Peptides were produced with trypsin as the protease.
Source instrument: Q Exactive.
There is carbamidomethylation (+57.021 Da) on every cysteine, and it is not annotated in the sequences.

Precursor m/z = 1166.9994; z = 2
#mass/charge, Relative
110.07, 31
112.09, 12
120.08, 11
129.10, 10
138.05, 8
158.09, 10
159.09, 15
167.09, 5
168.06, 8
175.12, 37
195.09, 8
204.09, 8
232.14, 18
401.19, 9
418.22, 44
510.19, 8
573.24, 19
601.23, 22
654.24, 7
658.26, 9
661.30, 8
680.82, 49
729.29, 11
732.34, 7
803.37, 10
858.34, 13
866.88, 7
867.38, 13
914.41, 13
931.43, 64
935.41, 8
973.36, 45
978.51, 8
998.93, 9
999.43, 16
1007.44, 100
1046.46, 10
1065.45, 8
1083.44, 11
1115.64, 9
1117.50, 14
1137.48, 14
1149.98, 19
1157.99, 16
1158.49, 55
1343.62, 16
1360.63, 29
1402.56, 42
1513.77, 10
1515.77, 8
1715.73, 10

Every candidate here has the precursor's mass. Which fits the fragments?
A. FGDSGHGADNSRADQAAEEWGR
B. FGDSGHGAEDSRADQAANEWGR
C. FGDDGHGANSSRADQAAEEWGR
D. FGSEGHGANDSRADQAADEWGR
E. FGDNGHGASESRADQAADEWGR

Candidate B, FGDSGHGAEDSRADQAANEWGR.

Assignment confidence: secure, 99%
Explained peaks: 110.07 imm(H), 112.09 imm(R-NH3), 120.08 imm(F), 158.09 y1-NH3, 159.09 imm(W), 167.09 GH-CO internal, 175.12 y1, 195.09 GH internal, 232.14 y2, 401.19 y3-NH3, 418.22 y3, 573.24 a6, 601.23 b6, 658.26 b7, 661.30 y5, 680.82 y12(2+), 729.29 b8, 732.34 y6, 803.37 y7, 858.34 b9, 866.88 y16(2+), 867.38 y16(2+) 13C, 914.41 y8-NH3, 931.43 y8, 935.41 y17(2+), 973.36 b10, 998.93 y19-NH3(2+), 999.43 y19-NH3(2+) 13C, 1007.44 y19(2+), 1046.46 y9, 1117.50 y10, 1157.99 parent-H2O(2+), 1158.49 parent-NH3(2+), 1360.63 y12, 1402.56 b14, 1715.73 y16-NH3